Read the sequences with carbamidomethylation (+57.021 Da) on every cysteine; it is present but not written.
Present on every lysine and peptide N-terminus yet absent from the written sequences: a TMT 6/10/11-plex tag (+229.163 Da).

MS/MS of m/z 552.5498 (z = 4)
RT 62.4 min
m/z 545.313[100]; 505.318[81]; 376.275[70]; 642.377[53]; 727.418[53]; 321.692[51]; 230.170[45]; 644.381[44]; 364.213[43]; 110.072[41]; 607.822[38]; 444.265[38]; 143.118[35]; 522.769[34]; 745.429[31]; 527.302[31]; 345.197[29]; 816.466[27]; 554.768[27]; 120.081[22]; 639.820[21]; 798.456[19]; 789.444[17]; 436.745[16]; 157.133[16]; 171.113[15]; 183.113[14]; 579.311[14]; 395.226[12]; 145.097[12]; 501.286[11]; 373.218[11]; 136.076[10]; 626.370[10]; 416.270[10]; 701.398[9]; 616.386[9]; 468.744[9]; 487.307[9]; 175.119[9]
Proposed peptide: DVTVTAIGIGDM[Oxidation]FHEK
Est. probability: 0.99
Mods: oxidation on M12
Theoretical neutral mass: 2206.1710 Da
Error: -0.4 ppm
Bond coverage: 13 of 15
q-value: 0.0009
Source protein: Collagen alpha-2(VI) chain (COL6A2, P12110)
Protein's organism: Homo sapiens
Measured neutral mass: 2206.170 Da
Order not shown by the fragments: G8-I9, G10-D11
Ions assigned: 110.072: imm. H, 120.081: imm. F, 143.118: IG-CO internal, 171.113: IG internal, 230.170: cleaved tag, 321.692: y3++, 345.197: b1, 376.275: y1, 395.226: y4++, 416.270: a2, 436.745: y5-CH4SO++, 444.265: b2, 468.744: y5++, 487.307: y2-H2O, 505.318: y2, 522.769: y7-CH4SO++, 527.302: b3-H2O, 545.313: b3, 554.768: y7++, 607.822: y9-CH4SO++, 616.386: a4, 626.370: b4-H2O, 639.820: y9++, 642.377: y3, 644.381: b4, 727.418: b5-H2O, 745.429: b5, 789.444: y4, 798.456: b6-H2O, 816.466: b6

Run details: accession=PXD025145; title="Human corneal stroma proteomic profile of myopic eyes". Organism: Homo sapiens. The sample: run type: fraction series; material: corneal stroma tissue (surgical lenticule); clinical group: myopia; tmt channels: low myopia (3 pools) and high myopia (3 pools); fraction: fraction 5. Proteins were digested with trypsin. Recorded with HCD fragmentation (instrument: Q Exactive).